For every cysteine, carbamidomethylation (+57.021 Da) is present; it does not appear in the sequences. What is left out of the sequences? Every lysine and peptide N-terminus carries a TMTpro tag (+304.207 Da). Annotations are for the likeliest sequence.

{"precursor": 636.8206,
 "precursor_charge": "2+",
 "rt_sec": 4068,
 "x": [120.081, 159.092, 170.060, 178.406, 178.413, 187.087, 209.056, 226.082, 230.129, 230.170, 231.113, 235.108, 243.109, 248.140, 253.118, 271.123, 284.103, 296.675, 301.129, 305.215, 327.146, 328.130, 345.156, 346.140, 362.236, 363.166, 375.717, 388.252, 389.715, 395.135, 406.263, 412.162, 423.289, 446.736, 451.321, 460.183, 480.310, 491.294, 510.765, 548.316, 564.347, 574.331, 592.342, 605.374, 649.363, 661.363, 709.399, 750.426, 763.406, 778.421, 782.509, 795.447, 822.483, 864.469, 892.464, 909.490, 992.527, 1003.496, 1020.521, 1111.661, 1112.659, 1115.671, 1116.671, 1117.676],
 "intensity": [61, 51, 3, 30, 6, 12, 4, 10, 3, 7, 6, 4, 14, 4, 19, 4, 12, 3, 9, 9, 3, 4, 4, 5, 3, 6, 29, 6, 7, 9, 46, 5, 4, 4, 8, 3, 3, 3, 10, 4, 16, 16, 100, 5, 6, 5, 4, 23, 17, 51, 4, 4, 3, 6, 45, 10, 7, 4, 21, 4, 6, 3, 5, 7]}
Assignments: 253.118 -> y2 +FS | 406.263 -> b1 +T | 592.342 -> b2 +W | 778.421 -> b3 +W | 892.464 -> b4 +N | 1020.521 -> b5 +Q | 235.108 -> y2-H2O | 363.166 -> y3-H2O | 574.331 -> b2-H2O | 1003.496 -> b5-NH3 | 564.347 -> a2 | 750.426 -> a3 | 864.469 -> a4 | 992.527 -> a5 | 243.109 -> internal-NQ | 301.129 -> internal-WN | 120.081 -> imm F | 159.092 -> imm W | 305.215 -> intact tag
Best match: TWWNQFS (high, 95%)
Modifications: only the fixed ones | Molecular formula: C55[13C]7H82N12[15N]2O15 | Error: +0.5 ppm | Share of listed intensity explained: 63% | Backbone bonds with an ion: 5 of 6 | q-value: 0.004 | Protein match: Synaptic vesicle membrane protein VAT-1 homolog (VAT1, Q99536) | Position in protein: 304-310 | Measured neutral mass: 1271.627 Da | Specificity: one end was not made by the enzyme | Stretches of unproven order: F6-S7

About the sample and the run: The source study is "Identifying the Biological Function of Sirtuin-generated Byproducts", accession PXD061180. Taxonomy: Homo sapiens. Recorded for this sample: strain: HCT116; material: cell lysate; extract: soluble fraction after 48-58 °C heat gradient; multiplexed treatments: water control, O-acetyl-ADP-ribose, ADP-ribose, nicotinamide, NAD, AMP (1 mM each). Digestion of the proteins employed trypsin. MS/MS on Orbitrap Fusion Lumos, fragmentation by HCD.